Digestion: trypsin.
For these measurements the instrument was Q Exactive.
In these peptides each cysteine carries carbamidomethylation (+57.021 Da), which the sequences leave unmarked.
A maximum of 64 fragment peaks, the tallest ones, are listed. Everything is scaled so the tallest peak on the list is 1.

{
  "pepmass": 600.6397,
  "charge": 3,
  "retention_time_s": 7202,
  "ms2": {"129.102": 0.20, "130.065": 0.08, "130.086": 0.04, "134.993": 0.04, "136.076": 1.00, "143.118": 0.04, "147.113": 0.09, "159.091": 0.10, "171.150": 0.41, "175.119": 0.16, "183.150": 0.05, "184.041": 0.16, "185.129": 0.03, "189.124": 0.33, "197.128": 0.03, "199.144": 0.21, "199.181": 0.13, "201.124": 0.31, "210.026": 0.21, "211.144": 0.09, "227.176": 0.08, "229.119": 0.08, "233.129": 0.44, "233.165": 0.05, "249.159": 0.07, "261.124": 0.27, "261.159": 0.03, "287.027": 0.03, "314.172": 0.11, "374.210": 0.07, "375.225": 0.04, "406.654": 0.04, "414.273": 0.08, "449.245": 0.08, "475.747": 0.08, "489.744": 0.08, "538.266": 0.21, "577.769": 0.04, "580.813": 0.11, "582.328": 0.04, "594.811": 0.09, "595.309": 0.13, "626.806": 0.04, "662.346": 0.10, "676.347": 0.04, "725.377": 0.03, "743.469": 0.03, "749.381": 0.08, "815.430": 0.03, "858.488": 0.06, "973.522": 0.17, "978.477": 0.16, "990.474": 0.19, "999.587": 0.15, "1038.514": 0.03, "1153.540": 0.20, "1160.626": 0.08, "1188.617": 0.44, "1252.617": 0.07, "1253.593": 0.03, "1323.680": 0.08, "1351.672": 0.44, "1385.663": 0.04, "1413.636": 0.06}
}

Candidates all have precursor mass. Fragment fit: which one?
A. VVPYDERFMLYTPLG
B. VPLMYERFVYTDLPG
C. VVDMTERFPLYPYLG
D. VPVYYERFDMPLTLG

C; VVDMTERFPLYPYLG. The counts of b and y ions that match are 2 for A, 1 for B, 12 for C and 2 for D.

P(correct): 99%
Annotated peaks: immonium Y (136.076); a2 (171.150); int PL-CO (183.150); y2 (189.124); b2 (199.144); int PL (211.144); int YP-CO (233.129); int YP (261.124); b3 (314.172); int PLY (374.210); y4 (449.245); b8^2+ (489.744); b9^2+ (538.266); b10^2+ (594.811); b11^2+ (676.347); y6 (725.377); b8 (978.477); a10 (1160.626); b10 (1188.617); a11 (1323.680); b11 (1351.672)